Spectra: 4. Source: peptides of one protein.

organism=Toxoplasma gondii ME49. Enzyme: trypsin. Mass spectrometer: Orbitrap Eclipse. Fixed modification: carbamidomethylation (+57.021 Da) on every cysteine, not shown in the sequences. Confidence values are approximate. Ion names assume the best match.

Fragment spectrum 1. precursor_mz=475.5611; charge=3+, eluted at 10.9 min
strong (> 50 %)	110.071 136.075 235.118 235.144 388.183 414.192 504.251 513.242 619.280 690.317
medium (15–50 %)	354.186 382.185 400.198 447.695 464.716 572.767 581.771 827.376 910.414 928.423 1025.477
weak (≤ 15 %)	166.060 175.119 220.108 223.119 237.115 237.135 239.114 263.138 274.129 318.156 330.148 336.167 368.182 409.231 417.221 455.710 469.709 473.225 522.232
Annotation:
| m/z | ion |
|---|---|
| 110.071 | immonium H |
| 136.075 | immonium Y |
| 175.119 | y1 |
| 235.118 | int HP |
| 235.144 | a2 |
| 237.135 | int VH |
| 239.114 | int TH |
| 263.138 | b2 |
| 318.156 | int HPT-H2O |
| 336.167 | int HPT |
| 368.182 | b6(2+) |
| 382.185 | b3-H2O |
| 388.183 | y10(3+) |
| 400.198 | b3 |
| 414.192 | y7(2+) |
| 417.221 | y3 |
| 455.710 | y8-H2O(2+) |
| 464.716 | y8(2+) |
| 473.225 | int HPTH |
| 504.251 | y4 |
| 513.242 | y9(2+) |
| 522.232 | int PTHAD |
| 572.767 | y10-H2O(2+) |
| 581.771 | y10(2+) |
| 619.280 | y5 |
| 690.317 | y6 |
| 827.376 | y7 |
| 910.414 | y8-H2O |
| 928.423 | y8 |
| 1025.477 | y9 |
Peptide: YVHPTHADSNQR 0.99

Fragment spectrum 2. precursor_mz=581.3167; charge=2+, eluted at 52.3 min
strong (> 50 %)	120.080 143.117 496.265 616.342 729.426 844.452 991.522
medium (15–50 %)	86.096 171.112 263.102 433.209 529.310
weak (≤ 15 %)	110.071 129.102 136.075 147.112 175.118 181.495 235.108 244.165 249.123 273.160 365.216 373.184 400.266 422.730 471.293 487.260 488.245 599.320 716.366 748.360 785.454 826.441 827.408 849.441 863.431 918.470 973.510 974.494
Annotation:
| m/z | ion |
|---|---|
| 86.096 | immonium L/I |
| 120.080 | immonium F |
| 129.102 | y1-H2O |
| 143.117 | a2 |
| 147.112 | y1 |
| 171.112 | b2 |
| 235.108 | int FD-CO |
| 244.165 | y2 |
| 263.102 | int FD |
| 365.216 | y6(2+) |
| 373.184 | int SER |
| 400.266 | y3 |
| 422.730 | y7(2+) |
| 433.209 | b4 |
| 487.260 | y8-H2O(2+) |
| 496.265 | y8(2+) |
| 529.310 | y4 |
| 599.320 | y5-NH3 |
| 616.342 | y5 |
| 729.426 | y6 |
| 826.441 | y7-H2O |
| 844.452 | y7 |
| 918.470 | b8 |
| 973.510 | y8-H2O |
| 974.494 | y8-NH3 |
| 991.522 | y8 |
Peptide: GIFDLSERPK 0.99

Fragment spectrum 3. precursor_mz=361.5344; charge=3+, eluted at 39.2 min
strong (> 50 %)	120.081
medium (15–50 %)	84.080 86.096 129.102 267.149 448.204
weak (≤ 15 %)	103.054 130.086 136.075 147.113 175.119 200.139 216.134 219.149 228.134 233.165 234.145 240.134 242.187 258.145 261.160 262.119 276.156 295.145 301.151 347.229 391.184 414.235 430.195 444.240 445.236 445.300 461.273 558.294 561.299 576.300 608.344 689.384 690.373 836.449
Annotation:
| m/z | ion |
|---|---|
| 84.080 | immonium K-NH3 |
| 86.096 | immonium L/I |
| 120.081 | immonium F |
| 129.102 | y1-H2O |
| 130.086 | y1-NH3 |
| 147.113 | y1 |
| 219.149 | a2 |
| 233.165 | int FL-CO |
| 242.187 | int LK |
| 258.145 | y2-H2O |
| 261.160 | int FL |
| 267.149 | int FF-CO |
| 276.156 | y2 |
| 295.145 | int FF |
| 301.151 | int KGD |
| 391.184 | y3 |
| 414.235 | int LKGD |
| 430.195 | y4-H2O |
| 448.204 | y4 |
| 558.294 | y5-H2O |
| 576.300 | y5 |
| 689.384 | y6 |
| 836.449 | y7 |
Peptide: VFFLKGDEK 0.99

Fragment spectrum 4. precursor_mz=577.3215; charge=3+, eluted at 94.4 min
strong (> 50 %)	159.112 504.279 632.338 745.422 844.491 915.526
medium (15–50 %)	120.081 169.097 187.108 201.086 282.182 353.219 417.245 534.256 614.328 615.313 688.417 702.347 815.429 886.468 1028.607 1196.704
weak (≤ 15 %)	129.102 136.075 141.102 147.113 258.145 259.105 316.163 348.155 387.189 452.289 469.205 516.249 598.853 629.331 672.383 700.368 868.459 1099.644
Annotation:
| m/z | ion |
|---|---|
| 120.081 | immonium F |
| 129.102 | y1-H2O |
| 147.113 | y1 |
| 159.112 | a2 |
| 169.097 | b2-H2O |
| 187.108 | b2 |
| 201.086 | int AE |
| 258.145 | b3 |
| 259.105 | int SGN |
| 282.182 | int PAL |
| 348.155 | int AEF |
| 353.219 | int PALA |
| 387.189 | b4 |
| 417.245 | y4 |
| 452.289 | int PALAV |
| 504.279 | y5 |
| 516.249 | b5-H2O |
| 534.256 | b5 |
| 598.853 | y12(2+) |
| 614.328 | y6-H2O |
| 615.313 | y6-NH3 |
| 632.338 | y6 |
| 672.383 | y13(2+) |
| 702.347 | b7 |
| 745.422 | y7 |
| 815.429 | b8 |
| 844.491 | y8 |
| 868.459 | b9-H2O |
| 886.468 | b9 |
| 915.526 | y9 |
| 1028.607 | y10 |
| 1099.644 | y11 |
| 1196.704 | y12 |
Peptide: SVAEFPALAVLQSGNVK 0.99

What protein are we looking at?
Glucose-6-phosphate 1-dehydrogenase (TGME49_278830, A0A125YW58).

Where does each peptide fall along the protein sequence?
GIFDLSERPK (62-71), YVHPTHADSNQR (177-188), VFFLKGDEK (315-323), SVAEFPALAVLQSGNVK (338-354).

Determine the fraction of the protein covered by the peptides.
They cover 48 of 878 residues (5%).